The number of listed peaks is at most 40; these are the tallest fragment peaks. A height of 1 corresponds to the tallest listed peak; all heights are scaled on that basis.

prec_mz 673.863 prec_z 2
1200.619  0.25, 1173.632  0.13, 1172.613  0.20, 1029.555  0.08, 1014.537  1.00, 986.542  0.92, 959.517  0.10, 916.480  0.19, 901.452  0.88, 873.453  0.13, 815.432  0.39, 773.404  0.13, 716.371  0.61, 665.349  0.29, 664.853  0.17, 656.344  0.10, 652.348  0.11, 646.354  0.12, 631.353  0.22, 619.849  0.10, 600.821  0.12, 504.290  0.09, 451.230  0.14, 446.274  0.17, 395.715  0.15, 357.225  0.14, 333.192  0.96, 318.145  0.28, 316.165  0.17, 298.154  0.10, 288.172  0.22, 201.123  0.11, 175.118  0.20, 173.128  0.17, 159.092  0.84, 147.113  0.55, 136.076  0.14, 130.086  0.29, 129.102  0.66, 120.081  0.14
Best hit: TVRFPDGQIWK [high, 99%]
Mods: none; Share of listed intensity explained: 80%; Backbone bonds with an ion: 8 of 10; Precursor neutral mass: 1345.711 Da
Explained peaks: y1 147.113, y2 333.192, y3 446.274, y5 631.353, b2 201.123, b3 357.225, b4 504.290, b6 716.371, b7 773.404, b8 901.452, b8^2 451.230, b9 1014.537, b10 1200.619, b10^2 600.821, y1-18 129.102, y1-17 130.086, y2-17 316.165, a2 173.128, a8 873.453, a9 986.542, a10 1172.613, p-18^2 664.853, p-17^2 665.349, immonium F 120.081, immonium W 159.092

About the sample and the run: Acquired with HCD fragmentation. The sample consists of synthetic peptides.